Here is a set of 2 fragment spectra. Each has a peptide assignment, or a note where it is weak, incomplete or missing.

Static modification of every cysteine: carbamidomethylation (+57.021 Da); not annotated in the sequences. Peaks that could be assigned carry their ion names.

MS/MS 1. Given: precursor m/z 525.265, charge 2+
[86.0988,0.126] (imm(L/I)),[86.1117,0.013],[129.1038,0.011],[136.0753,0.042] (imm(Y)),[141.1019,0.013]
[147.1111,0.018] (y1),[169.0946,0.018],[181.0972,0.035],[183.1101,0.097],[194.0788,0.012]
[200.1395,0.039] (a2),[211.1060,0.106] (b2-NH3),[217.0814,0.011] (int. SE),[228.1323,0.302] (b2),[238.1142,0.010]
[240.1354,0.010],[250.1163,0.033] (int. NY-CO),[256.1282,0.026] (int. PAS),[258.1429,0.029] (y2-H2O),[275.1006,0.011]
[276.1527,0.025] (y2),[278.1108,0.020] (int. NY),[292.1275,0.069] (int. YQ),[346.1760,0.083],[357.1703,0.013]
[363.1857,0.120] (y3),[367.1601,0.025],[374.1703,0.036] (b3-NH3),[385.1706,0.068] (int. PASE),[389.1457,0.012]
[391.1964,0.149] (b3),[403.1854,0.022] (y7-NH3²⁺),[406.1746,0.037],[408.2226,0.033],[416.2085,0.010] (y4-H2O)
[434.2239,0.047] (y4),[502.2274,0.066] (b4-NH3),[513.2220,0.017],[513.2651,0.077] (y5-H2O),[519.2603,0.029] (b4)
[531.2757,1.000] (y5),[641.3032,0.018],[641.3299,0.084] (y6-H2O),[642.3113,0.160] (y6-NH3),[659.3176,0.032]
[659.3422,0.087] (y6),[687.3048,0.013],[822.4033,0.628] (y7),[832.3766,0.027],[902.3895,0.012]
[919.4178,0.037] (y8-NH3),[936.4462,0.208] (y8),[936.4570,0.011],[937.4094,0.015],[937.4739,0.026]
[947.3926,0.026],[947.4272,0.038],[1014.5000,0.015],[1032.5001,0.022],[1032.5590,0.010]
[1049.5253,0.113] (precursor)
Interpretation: LNYQPASEK
Reliability: 75%
Observed mass: 1048.515 Da

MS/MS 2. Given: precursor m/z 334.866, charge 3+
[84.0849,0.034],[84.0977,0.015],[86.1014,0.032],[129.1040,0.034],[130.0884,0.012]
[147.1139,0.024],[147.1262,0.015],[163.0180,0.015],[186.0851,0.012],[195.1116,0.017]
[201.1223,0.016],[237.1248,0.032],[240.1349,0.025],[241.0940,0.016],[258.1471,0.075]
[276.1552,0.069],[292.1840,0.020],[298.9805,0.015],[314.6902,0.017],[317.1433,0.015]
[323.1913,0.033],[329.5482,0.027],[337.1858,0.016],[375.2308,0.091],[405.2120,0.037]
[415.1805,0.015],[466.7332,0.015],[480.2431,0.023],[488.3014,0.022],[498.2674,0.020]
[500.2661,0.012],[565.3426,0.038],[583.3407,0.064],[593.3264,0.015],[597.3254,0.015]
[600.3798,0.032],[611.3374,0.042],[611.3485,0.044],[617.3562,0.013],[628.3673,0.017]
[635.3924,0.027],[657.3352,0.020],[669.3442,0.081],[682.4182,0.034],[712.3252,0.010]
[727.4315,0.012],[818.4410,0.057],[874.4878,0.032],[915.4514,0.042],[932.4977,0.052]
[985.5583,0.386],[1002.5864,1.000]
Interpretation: unidentified
Observed mass: 1001.576 Da

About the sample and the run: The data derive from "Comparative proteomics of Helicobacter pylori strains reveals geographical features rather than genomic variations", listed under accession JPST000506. The study profiles the whole proteomes of 7 Helicobacter pylori strains by LC-MS/MS. It searches the data against a non-redundant tryptic peptide database built from 52 sequenced H. pylori genomes, so that strains without a sequenced genome can also be analysed. Strains are clustered by proteome profile and compared with genome-based clustering, and phosphorylation sites are identified. Conditions of this sample: organism: Helicobacter pylori. Proteolytic enzyme: trypsin.